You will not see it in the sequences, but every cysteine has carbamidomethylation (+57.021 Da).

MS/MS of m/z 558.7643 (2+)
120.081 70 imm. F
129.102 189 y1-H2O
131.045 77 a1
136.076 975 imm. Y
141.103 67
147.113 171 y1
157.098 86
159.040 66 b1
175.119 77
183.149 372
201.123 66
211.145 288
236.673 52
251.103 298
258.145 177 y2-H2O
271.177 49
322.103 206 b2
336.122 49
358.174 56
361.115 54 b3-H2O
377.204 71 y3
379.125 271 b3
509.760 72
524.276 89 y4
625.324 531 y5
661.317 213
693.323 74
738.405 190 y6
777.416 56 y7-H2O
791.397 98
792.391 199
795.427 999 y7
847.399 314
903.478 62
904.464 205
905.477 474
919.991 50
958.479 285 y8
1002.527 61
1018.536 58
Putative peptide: [+43.0058]-DYGLTFTEK
Confidence: 0.85
Modifications: carbamylation on the N-terminus; Elemental formula: C50H73N11O18; Share of listed intensity explained: 57%; Cleavages seen: 7 of 8; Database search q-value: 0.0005; Neutral mass: 1115.514 Da; Order not fixed by the main ion series: T7-E8

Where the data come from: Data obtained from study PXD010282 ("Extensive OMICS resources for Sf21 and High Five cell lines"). Organisms in this study: Spodoptera frugiperda and Trichoplusia ni. Experimental condition: strain: High Five; material: cells; extract: tryptic peptides, high pH reversed-phase prefractionated; method: MaxQuant Andromeda peak list, HCD FTMS. Digested with trypsin. Note that fragments of known charge are reported as if singly charged.